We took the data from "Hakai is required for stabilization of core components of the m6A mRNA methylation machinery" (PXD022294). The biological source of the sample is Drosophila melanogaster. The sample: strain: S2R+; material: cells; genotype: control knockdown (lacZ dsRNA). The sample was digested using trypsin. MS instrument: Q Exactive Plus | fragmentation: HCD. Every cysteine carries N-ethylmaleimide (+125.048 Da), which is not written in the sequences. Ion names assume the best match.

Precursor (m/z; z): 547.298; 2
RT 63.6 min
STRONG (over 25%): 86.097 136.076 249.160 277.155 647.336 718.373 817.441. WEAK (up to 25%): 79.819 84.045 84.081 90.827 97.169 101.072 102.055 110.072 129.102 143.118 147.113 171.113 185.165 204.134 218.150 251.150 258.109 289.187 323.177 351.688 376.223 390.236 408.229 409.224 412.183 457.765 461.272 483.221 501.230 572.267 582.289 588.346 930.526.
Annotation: {"a2": 249.160, "y9": 817.441, "b2": 277.155, "imm. Y": 136.076, "y8": 718.373, "y7": 647.336, "imm. L/I": 86.097, "b3": 376.223, "y1-H2O": 129.102, "int. VA": 171.113, "int. VA-CO": 143.118, "y5": 461.272, "imm. K-NH3": 84.081, "y3": 289.187, "y4": 390.236, "y1": 147.113, "imm. E-H2O": 84.045, "int. AGE": 258.109, "y9(2+)": 409.224, "imm. E": 102.055, "y2": 218.150, "y10": 930.526}
Top hit: YIVAGEATAAK 99%
Modified residues: none
Formula: C49H80N12O16
Calculated mass: 1092.5815 Da
Bonds covered: 9 of 10
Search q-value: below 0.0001
Protein's organism: Drosophila melanogaster
Neutral mass: 1092.581 Da